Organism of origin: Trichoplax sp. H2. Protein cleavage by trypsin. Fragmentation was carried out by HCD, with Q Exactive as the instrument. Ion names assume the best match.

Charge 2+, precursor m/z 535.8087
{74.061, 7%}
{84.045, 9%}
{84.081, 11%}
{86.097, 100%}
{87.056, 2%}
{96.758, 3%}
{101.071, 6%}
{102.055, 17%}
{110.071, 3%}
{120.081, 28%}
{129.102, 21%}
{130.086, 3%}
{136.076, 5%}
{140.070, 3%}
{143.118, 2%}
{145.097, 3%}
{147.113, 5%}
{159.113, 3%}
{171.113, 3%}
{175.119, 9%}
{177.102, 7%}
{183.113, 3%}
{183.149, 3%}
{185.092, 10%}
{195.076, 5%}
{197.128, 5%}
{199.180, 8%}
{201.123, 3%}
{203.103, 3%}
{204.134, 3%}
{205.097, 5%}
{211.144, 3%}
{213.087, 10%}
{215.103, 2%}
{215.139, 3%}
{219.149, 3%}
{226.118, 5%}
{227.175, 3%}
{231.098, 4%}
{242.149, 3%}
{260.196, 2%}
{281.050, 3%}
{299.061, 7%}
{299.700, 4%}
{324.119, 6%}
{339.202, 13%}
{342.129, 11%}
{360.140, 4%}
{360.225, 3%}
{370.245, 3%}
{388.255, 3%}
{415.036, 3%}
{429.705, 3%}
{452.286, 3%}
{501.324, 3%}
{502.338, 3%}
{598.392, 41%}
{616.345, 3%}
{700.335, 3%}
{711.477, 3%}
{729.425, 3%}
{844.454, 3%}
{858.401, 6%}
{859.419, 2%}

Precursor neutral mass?
It comes to 1069.603 Da, via (m/z − 1.00728) × 2.

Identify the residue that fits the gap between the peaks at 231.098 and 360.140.
gap=129.042; residue=glutamate (E); residue mass=129.043

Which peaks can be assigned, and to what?
immonium T: 74.06
immonium E-H2O: 84.05
immonium K-NH3: 84.08
immonium L/I: 86.10
immonium Q: 101.07
a1: 102.06
y1-H2O: 129.10
y1-NH3: 130.09
y1: 147.11
int. IP-CO: 183.15
a2: 203.10
int. IP: 211.14
b2-H2O: 213.09
b2: 231.10
int. LQ: 242.15
y2: 260.20
y5 2+: 299.70
int. PLQ: 339.20
b3-H2O: 342.13
b3: 360.14
y3-H2O: 370.25
y3: 388.26
int. IPLQ: 452.29
y5: 598.39
y6: 711.48

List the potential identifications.
ETEIPLQLK (99%)

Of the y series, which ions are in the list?
y1, y2, y3, y5 and y6.

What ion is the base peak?
You are looking at immonium L/I at m/z 86.097, which corresponds to the immonium ion of leucine or isoleucine.

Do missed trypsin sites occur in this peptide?
None were missed.